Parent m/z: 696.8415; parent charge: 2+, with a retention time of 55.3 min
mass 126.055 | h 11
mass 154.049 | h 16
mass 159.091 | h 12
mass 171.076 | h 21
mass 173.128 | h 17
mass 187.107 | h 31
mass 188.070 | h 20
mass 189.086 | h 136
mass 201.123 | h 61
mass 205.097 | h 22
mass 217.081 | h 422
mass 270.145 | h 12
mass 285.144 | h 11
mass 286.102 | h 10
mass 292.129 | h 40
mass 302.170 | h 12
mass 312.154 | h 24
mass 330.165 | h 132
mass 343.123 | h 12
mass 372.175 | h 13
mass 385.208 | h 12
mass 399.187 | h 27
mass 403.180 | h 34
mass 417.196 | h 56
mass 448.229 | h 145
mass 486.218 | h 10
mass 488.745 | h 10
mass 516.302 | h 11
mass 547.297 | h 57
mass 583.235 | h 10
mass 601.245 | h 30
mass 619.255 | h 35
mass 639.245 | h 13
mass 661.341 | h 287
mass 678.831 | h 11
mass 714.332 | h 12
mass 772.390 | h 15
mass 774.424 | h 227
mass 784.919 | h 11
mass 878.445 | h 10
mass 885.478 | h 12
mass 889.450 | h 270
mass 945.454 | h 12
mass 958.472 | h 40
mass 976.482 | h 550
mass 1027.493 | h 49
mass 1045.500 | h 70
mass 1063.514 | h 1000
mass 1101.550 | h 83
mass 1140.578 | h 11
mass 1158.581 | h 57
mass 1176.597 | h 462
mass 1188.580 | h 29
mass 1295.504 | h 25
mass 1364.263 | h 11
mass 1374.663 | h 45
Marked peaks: y1+ = 205.097 | y2+ = 292.129 | y3+ = 448.229 | y4+ = 547.297 | y5+ = 661.341 | y6+ = 774.424 | y7+ = 889.450 | y8+ = 976.482 | y8++ = 488.745 | y9+ = 1063.514 | y10+ = 1176.597 | b2+ = 217.081 | b3+ = 330.165 | b4+ = 417.196 | b6+ = 619.255 | b9+ = 945.454 | b10+ = 1101.550 | b11+ = 1188.580 | y8-H2O+ = 958.472 | y9-H2O+ = 1045.500 | y10-H2O+ = 1158.581 | b3-H2O+ = 312.154 | b4-H2O+ = 399.187 | b5-H2O+ = 486.218 | b6-H2O+ = 601.245 | b7-H2O+ = 714.332 | a2+ = 189.086 | a3+ = 302.170 | internal-LS-CO = 173.128 | internal-LS = 201.123 | internal-LSSD = 403.180 | W immonium = 159.091
Candidate: SELSSDINVRSW
Confidence: almost certain
Elemental formula: C59H93N17O22
Mass error: +0.2 ppm
Bonds covered: 10 of 11
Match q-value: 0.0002
Protein match: Transmembrane protein 131-like (TMEM131L, A2VDJ0)
Residues: 1247-1258
Protein's organism: Homo sapiens
Stretches of unproven order: S1-E2

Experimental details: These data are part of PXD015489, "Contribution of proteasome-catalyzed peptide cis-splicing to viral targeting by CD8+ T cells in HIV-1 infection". Taxon: Homo sapiens. Sample conditions: strain: C8166; material: T cell line cells; treatment: HIV-1 IIIB infection; extract: HLA class I-bound peptides (W6/32 immunoprecipitation). The peptides were measured without protease digestion. The spectra were recorded on Orbitrap Fusion Lumos.